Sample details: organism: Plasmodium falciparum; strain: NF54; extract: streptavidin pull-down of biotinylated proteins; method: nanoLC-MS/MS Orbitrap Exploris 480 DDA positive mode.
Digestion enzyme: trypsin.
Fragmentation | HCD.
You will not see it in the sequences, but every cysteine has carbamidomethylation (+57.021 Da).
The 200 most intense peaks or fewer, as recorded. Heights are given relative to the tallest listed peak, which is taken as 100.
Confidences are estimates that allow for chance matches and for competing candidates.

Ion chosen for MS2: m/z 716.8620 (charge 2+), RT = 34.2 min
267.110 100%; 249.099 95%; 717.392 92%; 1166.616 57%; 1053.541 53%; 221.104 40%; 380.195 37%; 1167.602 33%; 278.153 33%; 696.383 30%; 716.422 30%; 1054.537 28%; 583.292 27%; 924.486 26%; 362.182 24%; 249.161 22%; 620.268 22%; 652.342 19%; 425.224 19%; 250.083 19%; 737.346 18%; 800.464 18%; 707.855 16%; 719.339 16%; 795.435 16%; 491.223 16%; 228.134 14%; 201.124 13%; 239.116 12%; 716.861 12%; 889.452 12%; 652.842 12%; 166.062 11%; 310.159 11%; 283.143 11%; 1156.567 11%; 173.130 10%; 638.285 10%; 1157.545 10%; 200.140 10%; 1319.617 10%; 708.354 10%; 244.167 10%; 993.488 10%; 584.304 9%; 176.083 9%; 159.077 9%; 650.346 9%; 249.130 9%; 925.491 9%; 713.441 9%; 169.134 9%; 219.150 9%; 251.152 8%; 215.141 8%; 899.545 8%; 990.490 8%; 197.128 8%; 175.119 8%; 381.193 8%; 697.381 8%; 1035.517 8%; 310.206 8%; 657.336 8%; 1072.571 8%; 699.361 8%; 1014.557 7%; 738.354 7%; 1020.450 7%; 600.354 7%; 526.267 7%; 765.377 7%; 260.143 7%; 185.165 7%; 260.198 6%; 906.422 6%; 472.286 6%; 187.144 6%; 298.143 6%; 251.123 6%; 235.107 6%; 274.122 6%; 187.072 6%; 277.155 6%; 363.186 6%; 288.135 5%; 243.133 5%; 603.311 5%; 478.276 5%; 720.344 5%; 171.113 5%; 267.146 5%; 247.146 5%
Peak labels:
267.110: b2
249.099: b2-H2O
1166.616: y10
1053.541: y9
380.195: b3
278.153: y2
696.383: y6
1054.537: y9 iso1
583.292: y5
924.486: y8
362.182: b3-H2O
620.268: b5-H2O
652.342: y11²⁺
425.224: y3
737.346: b6
707.855: p-H2O²⁺
719.339: b6-H2O
795.435: y7
491.223: b4-H2O
239.116: a2
716.861: p²⁺
889.452: b8-H2O
652.842: y11²⁺ iso1
638.285: b5
708.354: p-H2O²⁺ iso1
159.077: int GT
925.491: y8 iso1
251.152: int HL
215.141: int LE-CO
990.490: b9-H2O
697.381: y6 iso1
1035.517: y9-H2O
738.354: b6 iso1
526.267: y4
260.143: y2-H2O
363.186: b3-H2O iso1
243.133: int LE
720.344: b6-H2O iso1
171.113: int LG
Best match: EHLEEVLGTFMK
Posterior probability: 0.99
Other contenders: none
Formula: C64H101N15O20S; Calculated monoisotopic mass: 1431.7068 Da; Error: +1.8 ppm; Backbone bonds with an ion: 10 of 11; Measured neutral mass: 1431.709 Da